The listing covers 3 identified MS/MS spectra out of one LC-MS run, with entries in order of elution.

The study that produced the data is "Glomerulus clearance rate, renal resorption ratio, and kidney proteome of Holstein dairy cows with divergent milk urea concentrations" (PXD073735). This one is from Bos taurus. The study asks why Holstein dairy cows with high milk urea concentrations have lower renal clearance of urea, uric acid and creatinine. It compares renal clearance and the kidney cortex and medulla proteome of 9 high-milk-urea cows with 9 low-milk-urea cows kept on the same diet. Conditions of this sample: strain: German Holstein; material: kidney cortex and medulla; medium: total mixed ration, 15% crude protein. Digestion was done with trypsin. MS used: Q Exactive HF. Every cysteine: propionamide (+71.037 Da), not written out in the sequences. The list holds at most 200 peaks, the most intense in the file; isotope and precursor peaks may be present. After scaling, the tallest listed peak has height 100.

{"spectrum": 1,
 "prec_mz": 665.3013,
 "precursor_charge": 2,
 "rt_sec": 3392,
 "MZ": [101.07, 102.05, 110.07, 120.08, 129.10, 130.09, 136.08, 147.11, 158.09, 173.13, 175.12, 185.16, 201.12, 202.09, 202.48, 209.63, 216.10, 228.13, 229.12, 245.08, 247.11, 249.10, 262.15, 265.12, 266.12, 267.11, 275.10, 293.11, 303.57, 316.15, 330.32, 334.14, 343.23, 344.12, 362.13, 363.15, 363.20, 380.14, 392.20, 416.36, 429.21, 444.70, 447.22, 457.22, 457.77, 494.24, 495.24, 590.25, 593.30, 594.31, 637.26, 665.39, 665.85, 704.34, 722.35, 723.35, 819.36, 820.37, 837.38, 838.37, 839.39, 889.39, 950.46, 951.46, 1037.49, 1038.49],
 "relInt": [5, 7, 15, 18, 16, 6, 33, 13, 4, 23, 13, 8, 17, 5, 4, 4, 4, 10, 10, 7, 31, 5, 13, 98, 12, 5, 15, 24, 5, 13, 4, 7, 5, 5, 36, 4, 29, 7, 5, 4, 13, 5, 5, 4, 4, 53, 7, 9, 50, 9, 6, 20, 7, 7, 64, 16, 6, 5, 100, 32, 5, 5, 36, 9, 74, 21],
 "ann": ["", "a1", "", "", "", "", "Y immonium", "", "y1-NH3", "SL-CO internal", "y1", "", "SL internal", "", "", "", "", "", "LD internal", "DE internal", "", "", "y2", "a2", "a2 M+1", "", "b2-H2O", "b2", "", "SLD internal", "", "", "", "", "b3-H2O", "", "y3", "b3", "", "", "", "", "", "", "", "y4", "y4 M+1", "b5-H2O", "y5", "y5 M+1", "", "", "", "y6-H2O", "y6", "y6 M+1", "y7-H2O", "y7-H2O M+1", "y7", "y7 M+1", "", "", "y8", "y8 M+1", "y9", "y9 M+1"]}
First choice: EYSLDEVMTSR - 99%
Bond coverage: 9 of 10 | Protein match: Sterol carrier protein 2 (SCP2, P07857) | Taxon: Bos taurus

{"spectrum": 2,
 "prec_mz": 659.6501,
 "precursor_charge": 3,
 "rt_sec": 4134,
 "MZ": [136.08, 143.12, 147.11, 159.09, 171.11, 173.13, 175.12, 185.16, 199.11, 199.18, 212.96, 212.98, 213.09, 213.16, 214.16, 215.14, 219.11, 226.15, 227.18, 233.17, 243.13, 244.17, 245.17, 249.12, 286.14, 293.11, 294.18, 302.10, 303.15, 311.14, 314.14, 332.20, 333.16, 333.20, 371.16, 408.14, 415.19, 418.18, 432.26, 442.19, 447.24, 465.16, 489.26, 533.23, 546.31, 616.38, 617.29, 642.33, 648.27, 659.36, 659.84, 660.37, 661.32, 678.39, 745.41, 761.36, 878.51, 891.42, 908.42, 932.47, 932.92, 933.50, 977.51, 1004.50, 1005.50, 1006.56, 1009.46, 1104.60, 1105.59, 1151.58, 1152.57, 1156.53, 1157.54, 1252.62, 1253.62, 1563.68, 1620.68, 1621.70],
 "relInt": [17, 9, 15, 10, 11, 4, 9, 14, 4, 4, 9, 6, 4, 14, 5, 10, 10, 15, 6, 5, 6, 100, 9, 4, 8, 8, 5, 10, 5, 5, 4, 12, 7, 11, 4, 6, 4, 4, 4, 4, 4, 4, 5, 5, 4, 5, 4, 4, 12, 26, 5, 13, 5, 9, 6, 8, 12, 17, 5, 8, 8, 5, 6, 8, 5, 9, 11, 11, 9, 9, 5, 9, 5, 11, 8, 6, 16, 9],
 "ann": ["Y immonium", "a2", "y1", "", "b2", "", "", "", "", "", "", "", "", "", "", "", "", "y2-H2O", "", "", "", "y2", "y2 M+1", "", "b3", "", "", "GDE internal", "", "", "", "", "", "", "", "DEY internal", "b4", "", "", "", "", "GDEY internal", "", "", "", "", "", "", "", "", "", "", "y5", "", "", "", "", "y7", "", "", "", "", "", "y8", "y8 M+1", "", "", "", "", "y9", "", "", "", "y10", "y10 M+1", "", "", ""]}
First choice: IGDEYFTFITECKDPK - 99%
Bond coverage: 10 of 15 | Protein match: T-complex protein 1 subunit gamma (CCT3, Q3T0K2) | Taxon: Bos taurus

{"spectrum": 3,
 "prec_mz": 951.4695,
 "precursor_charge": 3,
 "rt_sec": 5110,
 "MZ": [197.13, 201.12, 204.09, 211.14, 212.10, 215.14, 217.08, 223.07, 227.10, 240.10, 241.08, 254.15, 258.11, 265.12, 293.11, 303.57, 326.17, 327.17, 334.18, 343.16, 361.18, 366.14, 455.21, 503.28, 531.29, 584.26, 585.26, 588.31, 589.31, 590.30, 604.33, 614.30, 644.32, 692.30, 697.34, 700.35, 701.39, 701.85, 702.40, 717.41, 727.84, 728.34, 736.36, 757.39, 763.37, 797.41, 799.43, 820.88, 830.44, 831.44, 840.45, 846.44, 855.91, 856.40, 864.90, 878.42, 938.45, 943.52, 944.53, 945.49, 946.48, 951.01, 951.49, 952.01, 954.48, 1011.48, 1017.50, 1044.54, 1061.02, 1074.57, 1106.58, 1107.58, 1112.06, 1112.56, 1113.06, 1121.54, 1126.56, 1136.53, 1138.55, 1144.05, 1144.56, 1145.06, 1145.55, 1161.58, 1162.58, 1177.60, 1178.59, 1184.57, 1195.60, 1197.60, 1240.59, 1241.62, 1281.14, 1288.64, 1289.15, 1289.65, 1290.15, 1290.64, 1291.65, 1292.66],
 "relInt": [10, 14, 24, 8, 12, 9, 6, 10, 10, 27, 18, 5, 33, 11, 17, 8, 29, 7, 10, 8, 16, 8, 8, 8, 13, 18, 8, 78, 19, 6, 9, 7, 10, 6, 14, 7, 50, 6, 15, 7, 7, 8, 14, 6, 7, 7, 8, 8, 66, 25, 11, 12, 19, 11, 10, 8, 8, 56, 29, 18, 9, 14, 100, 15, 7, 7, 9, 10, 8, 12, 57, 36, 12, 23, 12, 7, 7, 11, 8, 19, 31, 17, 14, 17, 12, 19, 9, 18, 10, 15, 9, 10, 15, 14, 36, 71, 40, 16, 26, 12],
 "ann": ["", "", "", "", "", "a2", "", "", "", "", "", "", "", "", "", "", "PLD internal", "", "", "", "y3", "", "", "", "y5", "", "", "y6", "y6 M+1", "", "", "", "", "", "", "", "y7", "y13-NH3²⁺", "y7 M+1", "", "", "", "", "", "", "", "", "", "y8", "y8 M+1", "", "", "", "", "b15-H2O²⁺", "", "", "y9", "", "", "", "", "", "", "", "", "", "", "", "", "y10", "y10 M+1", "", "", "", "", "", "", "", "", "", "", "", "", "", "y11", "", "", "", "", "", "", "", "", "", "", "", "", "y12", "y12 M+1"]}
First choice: EIPLDKEM[Oxidation]QDAFQNAYLELGGLGER - 90%
Bond coverage: 9 of 24 | Protein match: Sodium/potassium-transporting ATPase subunit alpha-2 (ATP1A2, A2VDL6) | Taxon: Bos taurus